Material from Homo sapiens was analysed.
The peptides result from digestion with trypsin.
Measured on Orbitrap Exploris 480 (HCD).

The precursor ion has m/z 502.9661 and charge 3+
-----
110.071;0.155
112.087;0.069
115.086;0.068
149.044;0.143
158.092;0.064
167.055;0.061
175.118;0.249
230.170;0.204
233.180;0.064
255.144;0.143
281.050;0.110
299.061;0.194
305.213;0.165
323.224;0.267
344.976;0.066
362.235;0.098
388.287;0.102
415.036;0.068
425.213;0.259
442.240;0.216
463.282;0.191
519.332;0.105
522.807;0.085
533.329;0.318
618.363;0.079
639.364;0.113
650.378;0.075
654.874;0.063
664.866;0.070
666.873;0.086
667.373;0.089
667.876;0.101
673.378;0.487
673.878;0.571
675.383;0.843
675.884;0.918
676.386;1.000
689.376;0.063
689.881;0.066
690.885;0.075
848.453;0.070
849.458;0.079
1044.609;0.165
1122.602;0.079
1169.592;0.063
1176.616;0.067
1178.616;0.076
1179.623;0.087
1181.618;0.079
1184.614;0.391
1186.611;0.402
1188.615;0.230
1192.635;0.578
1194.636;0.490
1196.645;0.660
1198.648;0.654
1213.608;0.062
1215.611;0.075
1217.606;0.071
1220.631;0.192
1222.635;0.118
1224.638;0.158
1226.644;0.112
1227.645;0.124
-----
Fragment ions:
175.118,y1 +R
1044.609,y7
522.807,y7^2
362.235,b1 +(tmtpro)-G
463.282,b2 +T
618.363,b7^2
158.092,y1-17
255.144,y2-17
112.087,immonium R-17
305.213,whole tag
First choice: (tmtpro)-GTPGEK(tmtpro)GPR
Reliability: 90%
Modified residues: a TMTpro tag on the N-terminus and a TMTpro tag on K6; Mass error: -3.1 ppm; Explained intensity: 10%; Cleavages seen: 4 of 8; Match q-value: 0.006